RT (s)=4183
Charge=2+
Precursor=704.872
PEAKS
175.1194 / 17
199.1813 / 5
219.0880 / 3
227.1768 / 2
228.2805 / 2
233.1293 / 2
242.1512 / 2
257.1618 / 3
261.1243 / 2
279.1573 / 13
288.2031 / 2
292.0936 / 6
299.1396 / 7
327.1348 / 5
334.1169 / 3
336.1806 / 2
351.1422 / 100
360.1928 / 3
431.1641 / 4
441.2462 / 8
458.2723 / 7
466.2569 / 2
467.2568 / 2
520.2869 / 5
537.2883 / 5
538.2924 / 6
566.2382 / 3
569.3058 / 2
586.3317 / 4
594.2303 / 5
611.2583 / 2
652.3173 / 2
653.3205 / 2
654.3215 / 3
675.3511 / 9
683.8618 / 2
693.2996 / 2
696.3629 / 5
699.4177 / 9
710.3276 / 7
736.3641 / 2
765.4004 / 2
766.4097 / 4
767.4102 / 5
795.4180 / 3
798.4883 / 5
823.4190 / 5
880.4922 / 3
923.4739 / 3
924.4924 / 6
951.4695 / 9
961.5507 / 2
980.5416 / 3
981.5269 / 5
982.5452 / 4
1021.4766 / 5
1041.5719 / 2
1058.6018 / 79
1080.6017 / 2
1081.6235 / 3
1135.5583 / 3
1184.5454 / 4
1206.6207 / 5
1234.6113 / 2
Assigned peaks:
175.1194,y1
233.1293,internal-PY-CO
242.1512,internal-IQ
257.1618,y2-NH3
261.1243,internal-PY
292.0936,internal-GD(na)P
334.1169,b3-NH3
351.1422,b3
360.1928,internal-PYV
431.1641,b4-NH3
441.2462,y4-NH3
458.2723,y4
569.3058,y5-NH3
586.3317,y5
594.2303,b5-NH3
611.2583,b5
693.2996,b6-NH3
696.3629,precursor-NH3^2+
699.4177,y6
710.3276,b6
795.4180,a7
798.4883,y7
823.4190,b7
923.4739,a8
951.4695,b8
961.5507,y8
1041.5719,y9-NH3
1058.6018,y9
1135.5583,b10
1234.6113,b11
Suggested sequence: RGDPYVIQPSVR with a sodium ion in place of a proton (+21.982 Da) (unlocalised) (90%)
From protein: Uncharacterized protein (A0A8R2M5H8) | Measured neutral mass: 1407.729 Da

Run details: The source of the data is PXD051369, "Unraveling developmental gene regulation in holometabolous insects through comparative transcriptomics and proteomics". Sample source (organism): Bombyx mori. Sample conditions: material: whole animal; time: pupa, day 3 post-pupation; stage: pupa. Protease used: trypsin. Run on Orbitrap Exploris 480, fragmented with HCD.